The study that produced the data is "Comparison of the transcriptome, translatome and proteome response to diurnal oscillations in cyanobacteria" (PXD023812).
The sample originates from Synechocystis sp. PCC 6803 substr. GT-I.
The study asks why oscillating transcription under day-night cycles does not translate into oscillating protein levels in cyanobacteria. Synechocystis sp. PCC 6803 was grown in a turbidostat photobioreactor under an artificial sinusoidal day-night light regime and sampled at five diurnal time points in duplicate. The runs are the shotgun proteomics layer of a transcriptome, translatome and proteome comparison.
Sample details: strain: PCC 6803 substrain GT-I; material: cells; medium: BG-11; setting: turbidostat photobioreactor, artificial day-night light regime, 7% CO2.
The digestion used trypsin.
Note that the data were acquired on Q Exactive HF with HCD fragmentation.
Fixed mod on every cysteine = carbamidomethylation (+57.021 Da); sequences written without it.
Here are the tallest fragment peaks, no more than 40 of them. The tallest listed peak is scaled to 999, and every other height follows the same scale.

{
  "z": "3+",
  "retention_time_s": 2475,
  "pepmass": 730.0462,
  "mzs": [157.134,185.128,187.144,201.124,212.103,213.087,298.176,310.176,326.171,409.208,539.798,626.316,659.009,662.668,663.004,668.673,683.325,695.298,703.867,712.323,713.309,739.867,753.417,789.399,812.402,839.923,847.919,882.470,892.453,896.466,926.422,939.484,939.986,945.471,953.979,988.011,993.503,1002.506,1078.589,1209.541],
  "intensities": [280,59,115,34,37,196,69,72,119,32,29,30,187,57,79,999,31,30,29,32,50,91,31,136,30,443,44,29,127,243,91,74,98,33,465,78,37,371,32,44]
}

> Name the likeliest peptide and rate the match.
AIPN(+0.98)LTVIRPADGNETSGAYK
How sure: 99%

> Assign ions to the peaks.
157.134 -> a2, 185.128 -> b2, 201.124 -> int. TV, 213.087 -> int. PN(+0.98), 310.176 -> y2, 326.171 -> int. IPN(+0.98), 626.316 -> y6, 668.673 -> y19+++, 683.325 -> y13++, 739.867 -> y14++, 789.399 -> y15++, 839.923 -> y16++, 896.466 -> y17++, 926.422 -> y9, 939.986 -> b19++, 945.471 -> y18-NH3++, 953.979 -> y18++, 993.503 -> y19-H2O++, 1002.506 -> y19++, 1209.541 -> y12